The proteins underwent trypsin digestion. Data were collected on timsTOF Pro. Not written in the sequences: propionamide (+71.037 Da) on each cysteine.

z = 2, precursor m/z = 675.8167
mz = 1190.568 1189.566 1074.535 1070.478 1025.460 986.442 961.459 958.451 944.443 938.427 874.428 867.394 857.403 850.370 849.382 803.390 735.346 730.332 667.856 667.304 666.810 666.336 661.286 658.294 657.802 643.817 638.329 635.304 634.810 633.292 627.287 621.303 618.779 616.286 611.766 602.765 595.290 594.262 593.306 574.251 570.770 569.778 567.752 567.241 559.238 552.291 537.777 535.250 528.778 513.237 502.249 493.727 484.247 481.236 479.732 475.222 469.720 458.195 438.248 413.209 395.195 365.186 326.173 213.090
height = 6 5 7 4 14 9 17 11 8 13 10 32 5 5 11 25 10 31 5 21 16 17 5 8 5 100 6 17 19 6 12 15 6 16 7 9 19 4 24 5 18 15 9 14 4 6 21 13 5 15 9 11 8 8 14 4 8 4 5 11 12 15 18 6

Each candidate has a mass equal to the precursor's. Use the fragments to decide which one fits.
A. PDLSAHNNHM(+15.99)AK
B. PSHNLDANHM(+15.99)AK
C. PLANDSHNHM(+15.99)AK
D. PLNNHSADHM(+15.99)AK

PDLSAHNNHM(+15.99)AK, option A. The b and y ion matches total 22 for A, 10 for B, 10 for C and 8 for D.

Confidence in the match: 99%
Peaks accounted for: 213.090 -> b2; 326.173 -> b3; 365.186 -> y3; 395.195 -> b4-H2O; 413.209 -> b4; 438.248 -> y4-CH4SO; 469.720 -> y8++; 481.236 -> y9-CH4SO++; 484.247 -> b5; 493.727 -> b9++; 502.249 -> y4; 513.237 -> y9++; 537.777 -> y10-CH4SO++; 552.291 -> y5-CH4SO; 567.241 -> b10++; 569.778 -> y10++; 593.306 -> a6; 595.290 -> y11-CH4SO++; 602.765 -> b11++; 616.286 -> y5; 618.779 -> y11-NH3++; 621.303 -> b6; 627.287 -> y11++; 643.817 -> p-CH4SO++; 666.336 -> y6-CH4SO; 666.810 -> p-H2O++; 667.304 -> p-NH3++; 730.332 -> y6; 735.346 -> b7; 803.390 -> y7-CH4SO; 849.382 -> b8; 850.370 -> y7-NH3; 867.394 -> y7; 874.428 -> y8-CH4SO; 938.427 -> y8; 958.451 -> a9; 961.459 -> y9-CH4SO; 986.442 -> b9; 1025.460 -> y9